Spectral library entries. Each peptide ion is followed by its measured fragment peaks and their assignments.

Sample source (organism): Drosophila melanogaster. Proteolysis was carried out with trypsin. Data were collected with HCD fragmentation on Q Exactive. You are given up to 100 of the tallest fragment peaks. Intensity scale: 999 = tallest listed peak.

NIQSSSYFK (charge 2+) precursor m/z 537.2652
* 101.071 135 <immonium Q>
* 102.055 44
* 110.071 244
* 115.050 23
* 120.081 121 <immonium F>
* 129.066 30
* 129.102 269 <y1-H2O+>
* 130.086 130 <y1-NH3+>
* 130.097 21
* 136.076 226 <immonium Y>
* 141.102 109
* 143.118 33
* 147.113 247 <y1+>
* 155.081 47
* 155.093 31
* 155.118 180
* 157.061 23
* 171.113 28
* 171.149 56
* 173.092 44
* 173.128 58
* 174.087 21
* 175.119 114
* 182.128 43
* 183.076 25
* 183.113 251
* 185.165 318
* 186.087 32
* 199.071 23
* 200.139 999 <a2+>
* 201.123 49
* 202.082 59
* 203.066 27
* 211.107 26 <b2-NH3+>
* 213.159 96
* 216.098 45
* 228.134 144 <b2+>
* 240.134 23
* 242.150 32
* 244.093 39
* 247.107 73
* 249.098 35
* 251.103 21
* 258.144 35
* 259.104 22
* 260.197 24
* 265.117 51
* 266.124 39
* 274.103 60
* 276.172 35 <y2-H2O+>
* 283.143 24
* 294.181 193 <y2+>
* 299.061 46
* 322.139 26
* 337.113 23
* 339.168 21 <b3-NH3+>
* 347.191 66
* 351.202 25
* 355.123 42
* 356.194 30 <b3+>
* 367.198 25
* 372.149 31
* 373.133 38
* 387.188 37
* 397.173 27
* 407.154 31
* 414.697 39 <y7-H2O++>
* 418.264 26
* 437.247 22
* 457.246 68 <y3+>
* 458.225 35
* 476.232 79
* 507.217 30
* 516.230 25
* 517.206 25
* 518.188 44
* 520.263 23
* 535.212 33
* 544.280 56 <y4+>
* 587.269 21
* 589.317 25
* 631.308 67 <y5+>
* 660.357 58
* 700.307 22
* 703.408 71
* 717.392 29
* 718.337 181 <y6+>
* 775.382 47
* 809.451 57
* 811.369 24
* 828.387 72 <y7-H2O+>
* 829.373 204 <y7-NH3+>
* 846.398 152 <y7+>
* 862.415 257
* 873.516 34
* 877.404 34
* 880.452 28
* 937.518 37
* 969.468 80
* 975.506 45
Confidence in the match: 99%

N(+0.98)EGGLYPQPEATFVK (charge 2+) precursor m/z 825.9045
* 101.071 36 <immonium Q>
* 115.087 26
* 120.081 40 <immonium F>
* 129.102 64 <y1-H2O+>
* 130.086 45 <y1-NH3+>
* 136.076 187 <immonium Y>
* 143.118 23
* 147.113 124 <y1+>
* 172.071 38
* 175.119 27
* 198.123 26
* 199.071 23
* 199.180 25
* 200.139 37
* 217.082 77 <a2+>
* 226.118 172
* 227.101 35
* 228.134 96 <internal-GGL>
* 240.134 33
* 242.186 22
* 244.093 35 <internal-EGG>
* 245.076 127 <b2+>
* 246.181 31 <y2+>
* 254.150 40
* 260.196 153
* 272.087 68
* 282.144 135
* 285.156 115
* 297.156 25
* 298.139 98 <internal-PEA>
* 302.097 76 <b3+>
* 311.171 93
* 313.139 57
* 329.183 26
* 339.166 192
* 341.108 44 <b4-H2O+>
* 343.161 29
* 353.218 27
* 359.119 335 <b4+>
* 363.120 21
* 370.160 22
* 373.280 89
* 381.176 45
* 389.183 20 <internal-YPQ>
* 393.249 41 <y3+>
* 399.187 49 <internal-PEAT>
* 408.187 153
* 425.214 71
* 426.197 67 <internal-QPEA>
* 427.180 32
* 435.198 23
* 436.180 47
* 444.208 168 <a5+>
* 452.215 39 <internal-PQPE>
* 453.209 856
* 460.216 24
* 472.203 122 <b5+>
* 477.160 109
* 487.322 30
* 494.297 59 <y4+>
* 500.256 21 <y9-NH3++>
* 508.774 48 <y9++>
* 516.228 21
* 517.232 25
* 518.245 33
* 521.271 129
* 523.252 40 <internal-PQPEA>
* 528.245 41
* 538.298 174
* 544.343 35
* 546.255 64 <internal-PEATF>
* 548.279 20
* 562.252 21
* 565.335 63 <y5+>
* 566.292 999
* 582.288 38
* 590.242 24
* 606.286 31
* 607.274 54 <a6+>
* 617.238 20
* 624.298 36 <internal-PQPEAT>
* 634.353 41
* 635.265 23 <b6+>
* 645.323 74 <internal-PEATFV>
* 662.353 32
* 679.379 34
* 695.374 37
* 746.424 141
* 753.357 48
* 771.366 53
* 773.416 27 <y7-H2O+>
* 791.429 427 <y7+>
* 807.476 22
* 808.462 54
* 870.435 57
* 902.462 43 <y8-NH3+>
* 981.502 20
* 998.531 25 <y9-H2O+>
* 1016.540 576 <y9+>
* 1179.601 135 <y10+>
Confidence in the match: 99%